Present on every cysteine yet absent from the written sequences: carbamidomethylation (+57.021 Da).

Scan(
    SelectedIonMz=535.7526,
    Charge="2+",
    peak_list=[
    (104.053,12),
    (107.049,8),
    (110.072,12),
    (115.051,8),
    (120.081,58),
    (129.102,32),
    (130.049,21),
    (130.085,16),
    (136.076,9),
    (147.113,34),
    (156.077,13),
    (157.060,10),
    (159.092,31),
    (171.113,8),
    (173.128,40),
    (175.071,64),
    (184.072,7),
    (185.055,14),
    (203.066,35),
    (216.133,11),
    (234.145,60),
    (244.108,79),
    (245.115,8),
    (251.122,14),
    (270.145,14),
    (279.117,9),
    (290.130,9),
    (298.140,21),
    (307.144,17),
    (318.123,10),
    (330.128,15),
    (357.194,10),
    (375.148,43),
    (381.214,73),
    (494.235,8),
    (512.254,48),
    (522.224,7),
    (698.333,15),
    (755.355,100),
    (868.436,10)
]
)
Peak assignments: 147.113 (y1), 234.145 (y2), 381.214 (y3), 512.254 (y4), 698.333 (y5), 755.355 (y6), 868.436 (y7), 203.066 (b2), 129.102 (y1-H2O), 130.085 (y1-NH3), 216.133 (y2-H2O), 185.055 (b2-H2O), 298.140 (b3-H2O), 175.071 (a2), 171.113 (internal-IG), 244.108 (internal-GW), 251.122 (internal-MF-CO), 279.117 (internal-MF), 357.194 (internal-IGW), 375.148 (internal-GWM), 104.053 (imm(M)), 120.081 (imm(F)), 159.092 (imm(W))
Top hit: DSIGWMFSK (confidence 99%)
PTMs: none | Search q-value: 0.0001 | Taxon: Rattus norvegicus | Order taken from the database: D1-S2

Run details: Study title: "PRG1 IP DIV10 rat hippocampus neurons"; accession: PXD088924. Derived from Rattus norvegicus. The sample: material: primary hippocampal neurons, immunoprecipitate; time: 10 days in vitro. The protease used was trypsin. Measured on Q Exactive HF-X. Processing: isotope clusters collapsed and converted to charge 1; other peaks left as measured.